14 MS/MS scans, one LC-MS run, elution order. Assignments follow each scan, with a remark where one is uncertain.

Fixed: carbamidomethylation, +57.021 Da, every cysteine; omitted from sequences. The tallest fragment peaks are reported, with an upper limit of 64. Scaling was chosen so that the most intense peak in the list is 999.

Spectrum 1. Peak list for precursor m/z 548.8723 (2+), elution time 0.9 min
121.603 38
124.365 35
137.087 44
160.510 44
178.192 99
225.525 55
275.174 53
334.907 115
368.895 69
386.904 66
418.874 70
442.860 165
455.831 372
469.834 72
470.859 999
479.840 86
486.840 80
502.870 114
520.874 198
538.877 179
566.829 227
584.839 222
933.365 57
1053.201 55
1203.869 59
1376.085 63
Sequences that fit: unidentified

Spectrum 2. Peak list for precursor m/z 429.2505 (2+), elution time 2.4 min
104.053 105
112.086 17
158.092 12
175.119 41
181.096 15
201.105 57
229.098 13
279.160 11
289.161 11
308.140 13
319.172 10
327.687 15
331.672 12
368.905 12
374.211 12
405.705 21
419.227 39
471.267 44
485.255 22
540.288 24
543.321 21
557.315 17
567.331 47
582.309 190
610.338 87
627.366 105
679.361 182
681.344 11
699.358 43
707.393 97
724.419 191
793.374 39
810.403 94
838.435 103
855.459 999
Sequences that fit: no peptide assigned

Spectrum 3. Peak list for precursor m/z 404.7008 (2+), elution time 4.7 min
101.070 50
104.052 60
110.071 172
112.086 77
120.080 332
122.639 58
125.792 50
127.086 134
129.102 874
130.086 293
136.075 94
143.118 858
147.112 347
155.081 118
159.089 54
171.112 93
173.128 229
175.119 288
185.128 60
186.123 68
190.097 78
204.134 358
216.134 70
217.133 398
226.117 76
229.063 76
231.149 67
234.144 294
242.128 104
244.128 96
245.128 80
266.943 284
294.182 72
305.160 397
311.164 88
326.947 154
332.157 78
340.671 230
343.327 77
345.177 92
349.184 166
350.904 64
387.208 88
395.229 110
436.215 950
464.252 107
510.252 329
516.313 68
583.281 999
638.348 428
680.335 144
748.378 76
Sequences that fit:
1. AGPFSSSR (85%)
Calculated mass: 807.3875 Da; Explained intensity: 31%
Peak assignments: a2 at 101.070, imm R-NH3 at 112.086, imm F at 120.080, y1 at 175.119, b3 at 226.117, y3-NH3 at 332.157, y6 2+ at 340.671, y3 at 349.184, y4 at 436.215, y5 at 583.281, y6 at 680.335

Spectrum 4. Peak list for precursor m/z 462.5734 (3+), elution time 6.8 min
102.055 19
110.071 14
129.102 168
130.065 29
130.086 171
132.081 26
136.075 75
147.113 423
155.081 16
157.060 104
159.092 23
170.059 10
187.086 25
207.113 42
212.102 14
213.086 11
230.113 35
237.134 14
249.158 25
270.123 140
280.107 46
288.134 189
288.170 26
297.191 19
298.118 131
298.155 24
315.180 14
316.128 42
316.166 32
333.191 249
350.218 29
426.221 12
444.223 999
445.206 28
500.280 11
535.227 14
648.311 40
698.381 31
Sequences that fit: not identified

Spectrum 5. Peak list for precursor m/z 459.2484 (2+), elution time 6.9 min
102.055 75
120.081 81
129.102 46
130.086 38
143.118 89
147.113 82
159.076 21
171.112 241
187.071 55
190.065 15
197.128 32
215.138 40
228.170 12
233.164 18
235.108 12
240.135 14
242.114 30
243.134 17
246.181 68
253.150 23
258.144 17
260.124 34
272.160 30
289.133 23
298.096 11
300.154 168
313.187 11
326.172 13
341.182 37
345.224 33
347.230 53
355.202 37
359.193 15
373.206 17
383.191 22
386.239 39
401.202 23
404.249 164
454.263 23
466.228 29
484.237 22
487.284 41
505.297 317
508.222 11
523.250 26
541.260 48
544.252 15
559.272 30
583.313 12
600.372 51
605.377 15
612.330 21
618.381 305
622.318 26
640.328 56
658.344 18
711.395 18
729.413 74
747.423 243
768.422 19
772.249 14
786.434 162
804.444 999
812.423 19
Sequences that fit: none found

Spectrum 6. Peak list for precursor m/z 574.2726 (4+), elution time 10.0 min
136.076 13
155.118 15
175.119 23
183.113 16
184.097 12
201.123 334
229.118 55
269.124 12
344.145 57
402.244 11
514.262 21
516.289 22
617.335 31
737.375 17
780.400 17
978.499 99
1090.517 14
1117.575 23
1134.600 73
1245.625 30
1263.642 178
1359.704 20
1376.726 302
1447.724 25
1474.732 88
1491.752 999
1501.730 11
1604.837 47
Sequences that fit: unknown

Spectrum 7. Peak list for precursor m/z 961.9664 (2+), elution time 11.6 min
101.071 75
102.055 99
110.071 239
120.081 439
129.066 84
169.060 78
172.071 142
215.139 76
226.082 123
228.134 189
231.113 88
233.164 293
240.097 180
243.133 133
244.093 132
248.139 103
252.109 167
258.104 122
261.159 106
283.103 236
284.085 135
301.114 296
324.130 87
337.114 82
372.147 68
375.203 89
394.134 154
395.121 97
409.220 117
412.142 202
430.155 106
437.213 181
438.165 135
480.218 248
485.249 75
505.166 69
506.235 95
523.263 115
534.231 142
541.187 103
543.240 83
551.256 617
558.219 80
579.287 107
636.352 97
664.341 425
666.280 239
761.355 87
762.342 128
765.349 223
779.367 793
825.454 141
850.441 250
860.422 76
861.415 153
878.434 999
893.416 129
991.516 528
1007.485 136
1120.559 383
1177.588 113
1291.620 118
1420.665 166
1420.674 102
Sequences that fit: no reliable match

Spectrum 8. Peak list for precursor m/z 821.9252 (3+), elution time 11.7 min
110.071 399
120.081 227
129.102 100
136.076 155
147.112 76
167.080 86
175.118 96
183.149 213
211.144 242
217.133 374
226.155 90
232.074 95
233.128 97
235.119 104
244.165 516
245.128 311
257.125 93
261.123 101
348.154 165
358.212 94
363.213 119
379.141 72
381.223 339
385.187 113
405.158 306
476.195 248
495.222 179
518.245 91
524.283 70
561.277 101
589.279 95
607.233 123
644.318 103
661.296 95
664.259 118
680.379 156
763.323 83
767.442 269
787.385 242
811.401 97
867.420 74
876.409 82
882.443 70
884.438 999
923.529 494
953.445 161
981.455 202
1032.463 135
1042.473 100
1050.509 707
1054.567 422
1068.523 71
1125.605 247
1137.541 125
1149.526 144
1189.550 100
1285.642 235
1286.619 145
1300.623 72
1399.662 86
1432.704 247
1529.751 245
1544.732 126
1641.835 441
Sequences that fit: no reliable match
Seems to contain ions of: LPFCAMGVSSVIHPK, charge 2, m/z 821.93; its peaks: y1 at 147.112, b2 at 211.144, y2 at 244.165, b3 at 358.212, y3 at 381.223, b4 at 518.245, b5 at 589.279, y7 at 767.442, b8 at 876.409, y9 at 923.529, y10 at 1054.567, y11 at 1125.605, y12 at 1285.642, y13 at 1432.704, y14 at 1529.751

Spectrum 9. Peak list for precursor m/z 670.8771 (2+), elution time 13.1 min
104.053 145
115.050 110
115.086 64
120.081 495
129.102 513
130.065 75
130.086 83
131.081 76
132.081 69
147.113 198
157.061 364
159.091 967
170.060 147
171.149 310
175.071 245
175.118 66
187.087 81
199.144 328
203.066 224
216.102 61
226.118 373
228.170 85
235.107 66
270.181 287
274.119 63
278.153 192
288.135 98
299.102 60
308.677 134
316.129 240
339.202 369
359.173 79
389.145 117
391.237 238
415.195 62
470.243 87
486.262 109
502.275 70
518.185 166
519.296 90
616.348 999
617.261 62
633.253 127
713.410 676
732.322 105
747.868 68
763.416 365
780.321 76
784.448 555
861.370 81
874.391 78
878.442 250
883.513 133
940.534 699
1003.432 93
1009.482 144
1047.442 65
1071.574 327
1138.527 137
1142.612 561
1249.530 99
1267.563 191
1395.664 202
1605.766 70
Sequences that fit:
1. VVAMGVAPWGVVR (98%)
Calculated mass: 1339.7435 Da; Explained intensity: 38%
Peak assignments: imm M at 104.053, imm W at 159.091, a2 at 171.149, y1 at 175.118, b2 at 199.144, b3 at 270.181, int MGV at 288.135, int VAMG at 359.173, y6 at 713.410, y7 at 784.448, y8 at 883.513, y9 at 940.534, y10 at 1071.574, y11 at 1142.612

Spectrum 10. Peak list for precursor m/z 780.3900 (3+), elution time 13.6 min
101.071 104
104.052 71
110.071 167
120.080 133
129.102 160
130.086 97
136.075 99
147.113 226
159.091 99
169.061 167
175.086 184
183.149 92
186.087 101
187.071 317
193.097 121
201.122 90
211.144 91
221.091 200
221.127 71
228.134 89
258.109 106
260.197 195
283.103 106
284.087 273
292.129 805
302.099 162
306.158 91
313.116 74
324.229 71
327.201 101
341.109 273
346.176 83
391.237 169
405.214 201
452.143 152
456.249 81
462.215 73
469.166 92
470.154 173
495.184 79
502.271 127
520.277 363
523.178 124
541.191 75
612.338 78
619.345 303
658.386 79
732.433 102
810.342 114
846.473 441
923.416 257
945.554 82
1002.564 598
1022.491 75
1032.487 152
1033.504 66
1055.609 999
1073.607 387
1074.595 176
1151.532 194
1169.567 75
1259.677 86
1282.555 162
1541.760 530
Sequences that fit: no confident match
Seems to contain ions of: QGDGEAGVNIVEMLK, charge 2, m/z 780.39; its peaks: y1 at 147.113, b2 at 186.087, y2 at 260.197, y3 at 391.237, y4 at 520.277, y5 at 619.345, y6 at 732.433, y7 at 846.473, y9 at 1002.564, y10 at 1073.607

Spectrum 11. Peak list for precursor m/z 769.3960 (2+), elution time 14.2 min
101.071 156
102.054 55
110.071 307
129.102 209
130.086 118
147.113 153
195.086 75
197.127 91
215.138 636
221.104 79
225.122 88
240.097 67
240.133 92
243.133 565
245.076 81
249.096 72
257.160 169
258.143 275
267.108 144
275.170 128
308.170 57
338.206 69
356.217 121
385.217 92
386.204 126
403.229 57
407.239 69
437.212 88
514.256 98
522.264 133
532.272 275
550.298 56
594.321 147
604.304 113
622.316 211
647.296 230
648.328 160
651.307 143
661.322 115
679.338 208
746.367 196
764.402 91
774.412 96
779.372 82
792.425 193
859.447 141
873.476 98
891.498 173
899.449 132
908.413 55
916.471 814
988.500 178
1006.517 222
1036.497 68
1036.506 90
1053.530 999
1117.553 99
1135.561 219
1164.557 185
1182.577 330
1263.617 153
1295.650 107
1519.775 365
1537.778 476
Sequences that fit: unidentified

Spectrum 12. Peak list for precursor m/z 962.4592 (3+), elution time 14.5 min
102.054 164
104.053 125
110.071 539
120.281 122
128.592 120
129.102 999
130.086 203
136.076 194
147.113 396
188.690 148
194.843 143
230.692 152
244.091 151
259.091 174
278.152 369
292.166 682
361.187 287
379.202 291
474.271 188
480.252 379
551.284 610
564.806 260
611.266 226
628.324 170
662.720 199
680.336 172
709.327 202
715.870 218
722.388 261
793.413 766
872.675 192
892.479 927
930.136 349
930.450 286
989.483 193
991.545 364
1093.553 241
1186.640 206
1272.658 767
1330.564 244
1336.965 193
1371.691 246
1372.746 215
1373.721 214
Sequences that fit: unknown

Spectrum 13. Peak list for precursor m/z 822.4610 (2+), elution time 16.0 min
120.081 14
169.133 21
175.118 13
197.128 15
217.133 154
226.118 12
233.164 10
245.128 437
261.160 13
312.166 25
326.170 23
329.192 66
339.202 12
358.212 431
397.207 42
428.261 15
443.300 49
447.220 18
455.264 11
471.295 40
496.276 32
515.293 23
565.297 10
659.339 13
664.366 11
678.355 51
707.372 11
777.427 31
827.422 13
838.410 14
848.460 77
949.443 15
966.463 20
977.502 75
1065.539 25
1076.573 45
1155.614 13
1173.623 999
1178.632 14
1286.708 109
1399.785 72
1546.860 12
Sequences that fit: no peptide assigned
Seems to contain ions of: LAGPQLVQMFIGDGAK, charge 2, m/z 822.94; its peaks: b4 at 339.202, y5 at 447.220, y7 at 707.372, y8 at 838.410, y10 at 1065.539

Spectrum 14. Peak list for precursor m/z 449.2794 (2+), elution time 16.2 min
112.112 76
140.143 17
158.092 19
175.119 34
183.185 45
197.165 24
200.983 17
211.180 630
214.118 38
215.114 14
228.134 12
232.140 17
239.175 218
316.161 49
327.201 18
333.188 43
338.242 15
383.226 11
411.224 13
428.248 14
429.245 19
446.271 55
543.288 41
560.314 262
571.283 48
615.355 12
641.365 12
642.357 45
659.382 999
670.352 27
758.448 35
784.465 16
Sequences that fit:
1. LVAPALSAR (80%)
Peak assignments: y1-NH3 at 158.092, y1 at 175.119, y3-NH3 at 316.161, y3 at 333.188, y4-NH3 at 429.245, y4 at 446.271, y8 at 784.465

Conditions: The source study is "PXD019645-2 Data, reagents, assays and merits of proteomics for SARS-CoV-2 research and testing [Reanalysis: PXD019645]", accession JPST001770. Proteolysis: trypsin. The instrument in this experiment was Orbitrap Fusion Lumos.